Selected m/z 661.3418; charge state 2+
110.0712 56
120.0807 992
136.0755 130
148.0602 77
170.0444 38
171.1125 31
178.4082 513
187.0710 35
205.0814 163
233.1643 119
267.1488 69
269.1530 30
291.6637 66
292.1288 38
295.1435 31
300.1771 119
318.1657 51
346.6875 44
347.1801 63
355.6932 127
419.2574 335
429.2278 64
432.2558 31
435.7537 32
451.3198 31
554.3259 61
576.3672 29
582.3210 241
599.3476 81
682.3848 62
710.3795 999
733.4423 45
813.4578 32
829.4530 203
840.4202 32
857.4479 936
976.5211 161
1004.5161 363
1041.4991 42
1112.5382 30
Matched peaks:
120.0807 imm F
136.0755 imm Y
148.0602 y1
171.1125 int. IG
187.0710 y2-18
205.0814 y2
267.1488 int. FF-28
292.1288 int. YQ
295.1435 int. FF
318.1657 y3
419.2574 b1
554.3259 a2
582.3210 b2
682.3848 a3
710.3795 b3
829.4530 a4
840.4202 b4-17
857.4479 b4
976.5211 a5
1004.5161 b5
ID: [TMTpro]-NYQFFIGE
Assignment confidence: 99%
PTMs: a TMTpro tag on the N-terminus | Formula: C57[13C]7H89N11[15N]2O17 | Calculated mass: 1320.6675 Da | Share of listed intensity explained: 76% | Bonds covered: 7 of 7 | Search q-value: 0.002 | Observed mass: 1320.669 Da | Peptide ends: one end was not made by the enzyme | Stretches of unproven order: none

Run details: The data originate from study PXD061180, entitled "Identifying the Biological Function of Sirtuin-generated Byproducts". Sample organism: Homo sapiens. Sample conditions: strain: HCT116; material: cell lysate; extract: soluble fraction after 48-58 °C heat gradient; multiplexed treatments: water control, O-acetyl-ADP-ribose, ADP-ribose, nicotinamide, NAD, AMP (1 mM each). Protease: trypsin. The mass spectrometer used was Orbitrap Fusion Lumos, with HCD as the fragmentation method.